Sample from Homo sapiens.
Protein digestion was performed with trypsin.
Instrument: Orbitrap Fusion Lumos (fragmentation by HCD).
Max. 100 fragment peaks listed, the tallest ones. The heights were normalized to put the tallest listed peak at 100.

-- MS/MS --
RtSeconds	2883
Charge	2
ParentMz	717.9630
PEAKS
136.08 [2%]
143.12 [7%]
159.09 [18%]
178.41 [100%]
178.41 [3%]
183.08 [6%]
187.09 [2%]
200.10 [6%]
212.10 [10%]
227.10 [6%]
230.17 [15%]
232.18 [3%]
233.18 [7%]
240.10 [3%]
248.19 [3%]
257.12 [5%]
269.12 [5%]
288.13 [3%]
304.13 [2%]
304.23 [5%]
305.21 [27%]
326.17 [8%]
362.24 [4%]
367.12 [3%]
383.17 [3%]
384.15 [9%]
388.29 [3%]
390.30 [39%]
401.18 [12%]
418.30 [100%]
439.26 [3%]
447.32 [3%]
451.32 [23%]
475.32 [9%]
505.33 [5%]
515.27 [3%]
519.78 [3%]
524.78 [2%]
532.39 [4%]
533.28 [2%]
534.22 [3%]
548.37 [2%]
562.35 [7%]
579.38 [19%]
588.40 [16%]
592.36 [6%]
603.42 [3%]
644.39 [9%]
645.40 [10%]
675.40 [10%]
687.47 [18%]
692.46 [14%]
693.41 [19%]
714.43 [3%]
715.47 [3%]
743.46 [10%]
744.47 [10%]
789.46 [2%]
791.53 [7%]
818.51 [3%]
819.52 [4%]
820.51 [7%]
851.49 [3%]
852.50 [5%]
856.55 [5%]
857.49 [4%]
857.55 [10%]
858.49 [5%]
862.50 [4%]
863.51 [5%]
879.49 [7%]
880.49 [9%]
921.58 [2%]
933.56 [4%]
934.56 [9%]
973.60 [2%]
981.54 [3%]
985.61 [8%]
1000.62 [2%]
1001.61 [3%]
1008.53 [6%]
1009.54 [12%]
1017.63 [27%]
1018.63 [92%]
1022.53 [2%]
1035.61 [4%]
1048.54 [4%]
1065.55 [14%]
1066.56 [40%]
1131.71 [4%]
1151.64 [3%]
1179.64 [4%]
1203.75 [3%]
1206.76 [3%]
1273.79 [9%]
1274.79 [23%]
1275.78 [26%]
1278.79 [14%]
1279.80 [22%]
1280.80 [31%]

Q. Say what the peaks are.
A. 451.32 y1+; 579.38 y2+; 692.46 y3+; 791.53 y4+; 1017.63 y6+; 418.30 b1+; 644.39 b3+; 743.46 b4+; 856.55 b5+; 562.35 y2-NH3+; 390.30 a1+; 715.47 a4+; 326.17 int. PEV; 439.26 int. PEVI; 305.21 tag ion

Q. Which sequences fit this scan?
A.
1. [TMTpro]-LPEVIQK[TMTpro] (high, 95%)